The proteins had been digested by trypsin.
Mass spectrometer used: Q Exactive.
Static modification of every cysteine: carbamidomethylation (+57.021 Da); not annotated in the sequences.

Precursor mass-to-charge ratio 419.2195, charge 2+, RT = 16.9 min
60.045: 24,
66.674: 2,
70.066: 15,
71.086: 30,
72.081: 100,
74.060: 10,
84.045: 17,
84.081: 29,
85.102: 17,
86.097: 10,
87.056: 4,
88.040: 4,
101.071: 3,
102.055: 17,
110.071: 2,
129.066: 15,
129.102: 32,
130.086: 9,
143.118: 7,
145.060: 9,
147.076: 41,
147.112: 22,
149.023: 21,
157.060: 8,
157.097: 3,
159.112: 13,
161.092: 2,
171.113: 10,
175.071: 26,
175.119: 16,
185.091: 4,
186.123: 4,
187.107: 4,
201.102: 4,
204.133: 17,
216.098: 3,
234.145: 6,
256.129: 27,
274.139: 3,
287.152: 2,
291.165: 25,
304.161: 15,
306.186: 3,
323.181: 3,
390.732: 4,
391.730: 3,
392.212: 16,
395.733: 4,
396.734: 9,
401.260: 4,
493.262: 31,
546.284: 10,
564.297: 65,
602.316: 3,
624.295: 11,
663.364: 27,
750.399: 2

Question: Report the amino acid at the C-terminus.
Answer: Lysine, K.

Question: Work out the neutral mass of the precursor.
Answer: Evaluating 2 × (m/z − 1.00728) gives 836.424 Da.

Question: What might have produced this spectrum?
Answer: SSVATTSGK, 99%

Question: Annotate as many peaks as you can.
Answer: immonium V 72.081, y6 564.297, a2 147.076, y1-H2O 129.102, y5 493.262, immonium K-NH3 84.081, b3-H2O 256.129, y7 663.364, b2 175.071, y3 291.165, a1 60.045, y1 147.112, y2 204.133, y4 392.212, y6-H2O 546.284, immonium T 74.060, int(VA) 171.113, int(SG) 145.060, y1-NH3 130.086, b2-H2O 157.060, int(VA-CO) 143.118, y2-H2O 186.123, y2-NH3 187.107, b3 274.139, y7-H2O++ 323.181, y8 750.399

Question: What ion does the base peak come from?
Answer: m/z 72.081 is due to immonium V, that is, the immonium ion of valine.

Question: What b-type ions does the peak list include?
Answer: b2 and b3.

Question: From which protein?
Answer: Ubiquitin associated protein 2 like (UBAP2L, A0A5F8AAG3, Macaca mulatta), residues 778 to 786 (shared; other genes: 3).

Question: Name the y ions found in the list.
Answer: y1, y2, y3, y4, y5, y6, y7 and y8.